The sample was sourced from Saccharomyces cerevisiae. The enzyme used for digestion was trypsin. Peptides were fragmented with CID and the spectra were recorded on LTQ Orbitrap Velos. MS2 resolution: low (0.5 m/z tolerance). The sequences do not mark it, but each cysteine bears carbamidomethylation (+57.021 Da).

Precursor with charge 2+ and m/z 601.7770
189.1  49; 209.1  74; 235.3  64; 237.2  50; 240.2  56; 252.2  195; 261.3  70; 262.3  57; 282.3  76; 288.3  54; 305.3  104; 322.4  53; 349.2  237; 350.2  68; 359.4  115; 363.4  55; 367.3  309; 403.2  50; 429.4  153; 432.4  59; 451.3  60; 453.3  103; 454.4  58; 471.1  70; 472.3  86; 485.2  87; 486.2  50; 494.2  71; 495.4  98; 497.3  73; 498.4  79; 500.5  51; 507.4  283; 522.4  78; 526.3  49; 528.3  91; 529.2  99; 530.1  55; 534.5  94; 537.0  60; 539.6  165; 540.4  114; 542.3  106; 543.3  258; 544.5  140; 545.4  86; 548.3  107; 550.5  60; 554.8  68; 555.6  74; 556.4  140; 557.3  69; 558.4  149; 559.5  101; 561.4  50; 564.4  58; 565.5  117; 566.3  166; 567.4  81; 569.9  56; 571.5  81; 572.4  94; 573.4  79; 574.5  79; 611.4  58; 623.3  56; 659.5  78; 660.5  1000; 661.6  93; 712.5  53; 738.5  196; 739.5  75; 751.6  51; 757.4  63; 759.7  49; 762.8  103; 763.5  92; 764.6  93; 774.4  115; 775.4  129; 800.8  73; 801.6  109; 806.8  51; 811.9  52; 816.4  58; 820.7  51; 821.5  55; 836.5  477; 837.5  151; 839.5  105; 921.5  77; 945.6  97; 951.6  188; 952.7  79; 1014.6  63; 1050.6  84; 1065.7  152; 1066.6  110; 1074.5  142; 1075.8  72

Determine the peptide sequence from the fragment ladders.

Precursor at m/z 601.7770 and 2+, hence neutral mass 1201.539 Da.

y ions read from the C-terminal end; the starting point is water plus a proton (19.018):
y? 282.3: +263.3 = a stretch that the mass alone does not identify
y? 429.4: +147.1 = F
y? 836.5: +407.1 = a stretch that the mass alone does not identify
y? 951.6: +115.1 = D
y? 1065.7: +114.1 = N
From the last y ion up to MH+: 136.8 = H

Reading the b ions from the N-terminus, with a proton (1.007) as the start:
b2 252.2: +251.2 = a gap that could be H + N
b3 367.3: +115.1 = D
b5 611.4: +244.1 = a gap that could be D + E, or F + P, or L/I + M, or M(+15.99) + P
b6 774.4: +163.0 = Y
b7 921.5: +147.1 = F
b8 1050.6: +129.1 = E
The last b ion falls 133.9 short of MH+ minus water, which corresponds to a stretch that the mass alone does not identify

So far the sequence reads HND[244.1]YFE[133.9], with masses in place of the unread parts.

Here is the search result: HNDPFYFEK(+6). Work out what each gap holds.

PF weighs 244.121, for the gap of 244.1.
K(+6) weighs 134.115, for the gap of 133.9.
The peptide's calculated mass is 1201.550 Da.

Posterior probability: 0.90
Matched peaks:
235.3  b2-NH3
252.2  b2
282.3  y2
349.2  b3-H2O
367.3  b3
429.4  y3
611.4  b5
757.4  b6-NH3
774.4  b6
836.5  y6
837.5  y6 M+1
921.5  b7
951.6  y7
952.7  y7 M+1
1050.6  b8
1065.7  y8
1066.6  y8 M+1